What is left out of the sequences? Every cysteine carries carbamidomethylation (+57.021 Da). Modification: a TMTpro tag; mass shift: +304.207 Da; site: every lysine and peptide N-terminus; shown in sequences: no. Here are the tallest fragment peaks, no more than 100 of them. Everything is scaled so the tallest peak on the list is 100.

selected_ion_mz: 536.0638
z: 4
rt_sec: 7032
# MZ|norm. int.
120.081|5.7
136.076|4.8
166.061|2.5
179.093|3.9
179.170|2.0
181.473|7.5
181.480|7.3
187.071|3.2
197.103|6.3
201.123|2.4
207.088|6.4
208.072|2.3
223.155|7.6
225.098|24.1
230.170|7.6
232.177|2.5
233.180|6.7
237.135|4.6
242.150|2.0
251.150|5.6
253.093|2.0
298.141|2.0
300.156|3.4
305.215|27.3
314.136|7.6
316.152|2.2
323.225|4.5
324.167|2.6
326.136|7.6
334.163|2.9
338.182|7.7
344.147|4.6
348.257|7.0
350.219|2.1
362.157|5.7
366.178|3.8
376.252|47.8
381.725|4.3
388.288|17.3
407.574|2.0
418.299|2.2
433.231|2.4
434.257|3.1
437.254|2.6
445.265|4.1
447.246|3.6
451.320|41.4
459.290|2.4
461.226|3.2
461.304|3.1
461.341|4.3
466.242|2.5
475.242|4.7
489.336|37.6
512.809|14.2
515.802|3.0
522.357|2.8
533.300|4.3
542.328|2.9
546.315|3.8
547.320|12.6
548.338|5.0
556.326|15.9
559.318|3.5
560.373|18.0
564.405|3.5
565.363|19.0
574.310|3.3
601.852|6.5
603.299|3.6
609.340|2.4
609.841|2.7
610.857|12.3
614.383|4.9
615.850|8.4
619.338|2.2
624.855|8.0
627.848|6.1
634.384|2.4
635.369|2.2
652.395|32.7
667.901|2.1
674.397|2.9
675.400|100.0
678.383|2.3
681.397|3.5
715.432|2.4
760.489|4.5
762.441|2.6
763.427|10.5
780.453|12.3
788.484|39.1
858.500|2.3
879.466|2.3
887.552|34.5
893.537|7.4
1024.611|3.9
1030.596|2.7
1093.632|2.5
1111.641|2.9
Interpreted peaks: 187.071 internal-AD; 197.103 internal-HS-CO; 207.088 internal-HS-H2O; 223.155 internal-HI-CO; 225.098 internal-HS; 237.135 internal-VH; 242.150 internal-IQ; 251.150 internal-HI; 300.156 internal-LAD; 305.215 whole tag; 324.167 internal-VHS; 338.182 internal-SHI; 344.147 internal-HSH-H2O; 348.257 a(1); 350.219 internal-LVH; 362.157 internal-HSH; 376.252 b(1); 381.725 y(4)-H2O++; 437.254 internal-LVHS; 451.320 y(1); 461.226 internal-VHSH; 461.341 a(2); 466.242 internal-SHIQ; 475.242 internal-HSHI; 489.336 b(2); 512.809 b(7)++; 515.802 y(6)++; 547.320 b(8)-H2O++; 548.338 y(2)-NH3; 556.326 b(8)++; 559.318 y(7)++; 560.373 b(3); 565.363 y(2); 615.850 b(9)-H2O++; 619.338 y(8)-NH3++; 624.855 b(9)++; 627.848 y(8)++; 634.384 y(3)-H2O; 635.369 y(3)-NH3; 652.395 y(3); 675.400 b(4); 681.397 b(10)++; 760.489 a(5); 762.441 y(4)-H2O; 763.427 y(4)-NH3; 780.453 y(4); 788.484 b(5); 887.552 b(6); 893.537 y(5); 1024.611 b(7); 1030.596 y(6); 1093.632 b(8)-H2O; 1111.641 b(8)
Best match: ALADLVHSHIQSNK (0.99)
PTMs: only the fixed ones
Error: +0.5 ppm
Explained intensity: 77%
Bond coverage: 13 of 13
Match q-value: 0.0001
Measured neutral mass: 2140.226 Da
Order not fixed by the main ion series: none

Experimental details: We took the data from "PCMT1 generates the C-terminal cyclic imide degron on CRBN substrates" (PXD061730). The study's record names Homo sapiens and Mus musculus. The study tests whether the enzyme PCMT1 forms the C-terminal cyclic imide degron recognised by cereblon (CRBN), and how PCMT1 and CRBN regulate substrates such as GLUL and PPA1. The deposited runs are high-pH fractions of one TMT-multiplexed proteome of hippocampus from wild-type and Crbn knockout mice, with 4 mice per genotype. Recorded for this sample: run type: fraction series; material: hippocampus; tmt channels: wild type and Crbn knockout mice (4 each); fraction: 7. The protease here was trypsin. The mass spectrometer used was Orbitrap Eclipse, with HCD as the fragmentation method.